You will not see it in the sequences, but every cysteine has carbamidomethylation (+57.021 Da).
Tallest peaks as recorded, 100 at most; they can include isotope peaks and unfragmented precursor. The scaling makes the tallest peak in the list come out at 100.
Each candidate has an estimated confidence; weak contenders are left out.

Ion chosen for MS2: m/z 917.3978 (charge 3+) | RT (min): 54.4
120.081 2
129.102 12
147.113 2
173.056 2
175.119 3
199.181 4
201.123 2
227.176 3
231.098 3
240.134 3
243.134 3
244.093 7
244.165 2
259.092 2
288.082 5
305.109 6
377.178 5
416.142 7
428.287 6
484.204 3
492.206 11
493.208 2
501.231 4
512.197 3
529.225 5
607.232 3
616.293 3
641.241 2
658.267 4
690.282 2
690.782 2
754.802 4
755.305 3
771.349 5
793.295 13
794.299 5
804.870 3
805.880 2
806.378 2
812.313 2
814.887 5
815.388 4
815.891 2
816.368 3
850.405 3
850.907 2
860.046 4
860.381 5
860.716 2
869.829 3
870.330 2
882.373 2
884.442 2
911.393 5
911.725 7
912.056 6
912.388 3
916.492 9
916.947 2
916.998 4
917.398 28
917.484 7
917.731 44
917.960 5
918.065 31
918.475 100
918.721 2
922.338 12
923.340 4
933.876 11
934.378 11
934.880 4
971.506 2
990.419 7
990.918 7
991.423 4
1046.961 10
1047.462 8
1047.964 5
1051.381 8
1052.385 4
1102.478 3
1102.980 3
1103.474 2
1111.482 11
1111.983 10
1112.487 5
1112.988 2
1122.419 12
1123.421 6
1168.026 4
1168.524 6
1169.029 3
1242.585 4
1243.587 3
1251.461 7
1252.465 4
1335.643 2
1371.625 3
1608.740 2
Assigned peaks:
y3 +RDS	377.178
y4 +D	492.206
y5 +D	607.232
y7 +GE	793.295
y8 +E	922.338
y9 +E	1051.381
y10 +A	1122.419
y11 +E	1251.461
y12(2+) +K	690.282
y13(2+) +E	754.802
y14(2+) +D	812.313
y15(2+) +D	869.829
y16(2+) +K	933.876
y17(2+) +I	990.419
y18(2+) +L	1046.961
y19(2+) +E	1111.482
y20(2+) +L	1168.026
y22(3+) +DQ	860.046
b2 +GD	173.056
b3 +D	288.082
b4 +Q	416.142
b5 +L	529.225
b6 +E	658.267
b7 +L	771.349
b8 +I	884.442
b11 +KDD	1242.585
b12 +E	1371.625
b14(2+) +KE	814.887
b15(2+) +A	850.405
y19-H2O(2+)	1102.478
b5-NH3	512.197
b6-NH3	641.241
a5	501.231
precursor-H2O(3+)	911.393
precursor(3+)	917.398
LI-CO internal	199.181
LI internal	227.176
EE-CO internal	231.098
LE internal	243.134
DQ internal	244.093
EE internal	259.092
y4 13C	493.208
y12(2+) 13C	690.782
y13(2+) 13C	755.305
y7 13C	794.299
b14(2+) 13C	815.388
b14(2+) 13C2	815.891
b15(2+) 13C	850.907
y22(3+) 13C	860.381
y22(3+) 13C2	860.716
y15(2+) 13C	870.330
precursor-H2O(3+) 13C	911.725
precursor-H2O(3+) 13C2	912.056
precursor-H2O(3+) 13C3	912.388
precursor(3+) 13C	917.731
precursor(3+) 13C2	918.065
y8 13C	923.340
y16(2+) 13C	934.378
y16(2+) 13C2	934.880
y17(2+) 13C	990.918
y17(2+) 13C2	991.423
y18(2+) 13C	1047.462
y18(2+) 13C2	1047.964
y9 13C	1052.385
y19-H2O(2+) 13C	1102.980
y19-H2O(2+) 13C2	1103.474
y19(2+) 13C	1111.983
y19(2+) 13C2	1112.487
y19(2+) 13C3	1112.988
y10 13C	1123.421
y20(2+) 13C	1168.524
y20(2+) 13C2	1169.029
b11 13C	1243.587
y11 13C	1252.465
Candidate peptides:
  GDDQLELIKDDEKEAEEGEDDRDS - 0.99
Modifications: none; Chemical formula: C109H172N30O53; Precursor mass error: +1.1 ppm; Observed mass: 2749.172 Da; Order taken from the database: G1-D2, G18-E19, R22-S24

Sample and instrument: The biological material was derived from Homo sapiens. Conditions of this sample: material: bladder tissue; method: LC-MS/MS, Q Exactive HF. Fragmentation = HCD.